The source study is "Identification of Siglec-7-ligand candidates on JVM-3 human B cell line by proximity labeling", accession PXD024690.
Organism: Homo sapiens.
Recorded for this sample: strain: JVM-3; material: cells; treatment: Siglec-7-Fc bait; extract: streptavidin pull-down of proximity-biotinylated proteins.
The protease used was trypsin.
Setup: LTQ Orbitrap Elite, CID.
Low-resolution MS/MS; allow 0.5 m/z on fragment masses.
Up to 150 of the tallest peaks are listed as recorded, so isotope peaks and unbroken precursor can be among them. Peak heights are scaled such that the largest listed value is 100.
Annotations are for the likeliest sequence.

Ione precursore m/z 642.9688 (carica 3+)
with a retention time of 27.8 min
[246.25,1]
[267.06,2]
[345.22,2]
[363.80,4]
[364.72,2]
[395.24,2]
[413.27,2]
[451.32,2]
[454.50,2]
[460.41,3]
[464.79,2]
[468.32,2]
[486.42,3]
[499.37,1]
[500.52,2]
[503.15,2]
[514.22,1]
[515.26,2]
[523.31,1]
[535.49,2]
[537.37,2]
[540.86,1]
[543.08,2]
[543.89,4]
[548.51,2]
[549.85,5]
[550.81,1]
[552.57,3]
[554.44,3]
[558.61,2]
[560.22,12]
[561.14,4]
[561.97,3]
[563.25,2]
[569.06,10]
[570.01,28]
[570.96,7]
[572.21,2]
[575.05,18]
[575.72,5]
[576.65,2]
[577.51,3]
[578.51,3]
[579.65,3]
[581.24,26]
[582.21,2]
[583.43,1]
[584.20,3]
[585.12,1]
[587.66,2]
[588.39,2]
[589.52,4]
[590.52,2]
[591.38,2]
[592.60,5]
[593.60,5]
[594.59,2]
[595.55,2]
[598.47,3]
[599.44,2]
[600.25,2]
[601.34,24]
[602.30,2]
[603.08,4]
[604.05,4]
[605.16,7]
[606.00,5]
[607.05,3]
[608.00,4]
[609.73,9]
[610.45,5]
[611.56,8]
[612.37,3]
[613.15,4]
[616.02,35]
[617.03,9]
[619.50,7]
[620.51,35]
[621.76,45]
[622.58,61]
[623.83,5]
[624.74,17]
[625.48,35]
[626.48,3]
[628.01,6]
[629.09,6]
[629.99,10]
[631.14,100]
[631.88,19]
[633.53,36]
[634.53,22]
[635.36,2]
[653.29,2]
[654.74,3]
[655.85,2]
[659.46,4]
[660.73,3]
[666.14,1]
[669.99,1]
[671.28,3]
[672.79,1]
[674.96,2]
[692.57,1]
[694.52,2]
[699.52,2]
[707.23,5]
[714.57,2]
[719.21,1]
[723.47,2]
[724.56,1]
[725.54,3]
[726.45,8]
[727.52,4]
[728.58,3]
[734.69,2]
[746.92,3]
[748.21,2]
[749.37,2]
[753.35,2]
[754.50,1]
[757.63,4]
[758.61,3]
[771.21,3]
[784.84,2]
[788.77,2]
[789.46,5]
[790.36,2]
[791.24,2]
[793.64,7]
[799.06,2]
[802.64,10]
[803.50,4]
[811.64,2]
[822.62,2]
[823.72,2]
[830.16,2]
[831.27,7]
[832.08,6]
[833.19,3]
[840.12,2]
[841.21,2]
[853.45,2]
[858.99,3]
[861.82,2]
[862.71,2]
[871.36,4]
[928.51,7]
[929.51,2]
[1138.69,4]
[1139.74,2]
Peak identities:
460.41 → y4
515.26 → b4
570.01 → y10 2+
601.34 → b10 2+
726.45 → y6
727.52 → y6 13C
928.51 → y8
929.51 → y8 13C
1138.69 → y10
1139.74 → y10 13C
Candidates:
- (+27.99)-THM(+15.99)THHPISDHEATLR [70%]
- T(+27.99)HM(+15.99)THHPISDHEATLR [10%]
The doubt is over which residue is modified.